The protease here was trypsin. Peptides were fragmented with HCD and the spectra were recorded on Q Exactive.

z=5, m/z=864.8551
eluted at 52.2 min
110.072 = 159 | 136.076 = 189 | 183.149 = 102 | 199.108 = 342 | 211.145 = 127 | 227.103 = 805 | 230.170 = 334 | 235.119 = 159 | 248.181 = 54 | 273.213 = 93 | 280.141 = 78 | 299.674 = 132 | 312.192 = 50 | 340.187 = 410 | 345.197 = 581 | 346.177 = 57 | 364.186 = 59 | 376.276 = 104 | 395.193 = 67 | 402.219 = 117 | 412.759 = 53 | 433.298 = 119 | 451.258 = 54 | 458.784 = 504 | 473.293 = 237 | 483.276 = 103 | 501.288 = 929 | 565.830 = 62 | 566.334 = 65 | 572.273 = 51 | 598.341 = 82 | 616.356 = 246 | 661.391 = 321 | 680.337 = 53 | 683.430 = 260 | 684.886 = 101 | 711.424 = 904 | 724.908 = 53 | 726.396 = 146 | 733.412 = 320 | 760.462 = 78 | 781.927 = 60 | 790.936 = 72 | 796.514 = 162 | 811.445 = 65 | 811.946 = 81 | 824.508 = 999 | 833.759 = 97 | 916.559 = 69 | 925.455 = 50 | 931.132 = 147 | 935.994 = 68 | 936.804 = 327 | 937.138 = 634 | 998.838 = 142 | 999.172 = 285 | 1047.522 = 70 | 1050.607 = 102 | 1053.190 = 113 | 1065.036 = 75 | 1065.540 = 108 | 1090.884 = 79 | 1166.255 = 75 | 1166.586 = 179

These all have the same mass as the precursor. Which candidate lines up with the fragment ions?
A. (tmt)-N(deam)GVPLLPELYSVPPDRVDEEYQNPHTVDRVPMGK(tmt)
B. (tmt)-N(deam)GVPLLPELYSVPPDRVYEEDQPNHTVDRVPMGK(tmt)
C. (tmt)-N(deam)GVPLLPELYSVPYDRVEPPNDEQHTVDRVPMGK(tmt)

(A)
Matched fragment ions of the b and y series: 25 for A, 22 for B and 21 for C.

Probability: 99%
Labelled peaks: b6 (824.508) | b3 (501.288) | b5 (711.424) | PE internal (227.103) | y22(3+) M+1 (937.138) | b1 (345.197) | y6(2+) (458.784) | LPE internal (340.187) | PE-CO internal (199.108) | cleaved tag (230.170) | y22(3+) (936.804) | y4 (661.391) | y11(2+) (733.412) | y24(3+) M+1 (999.172) | a5 (683.430) | y9(2+) (616.356) | a3 (473.293) | Imm-Y (136.076) | y28(3+) M+1 (1166.586) | a6 (796.514) | Imm-H (110.072) | PH internal (235.119) | y24(3+) (998.838) | PL internal (211.145) | y2 (433.298) | b2 (402.219) | y25(3+) (1053.190) | y16(2+) M+1 (1065.540) | y1 (376.276) | b3-H2O (483.276) | b8 (1050.607) | PL-CO internal (183.149) | y10(2+) (684.886) | y19(3+) (833.759) | b4 (598.341) | y26(3+) (1090.884) | y5 (760.462) | y28(3+) (1166.255) | y16(2+) (1065.036) | y6 (916.559) | y14(2+) (935.994) | y8(2+) M+1 (566.334) | y8(2+) (565.830) | y12-NH3(2+) (781.927) | LYS internal (364.186) | LYS-H2O internal (346.177) | PPDRVD internal (680.337)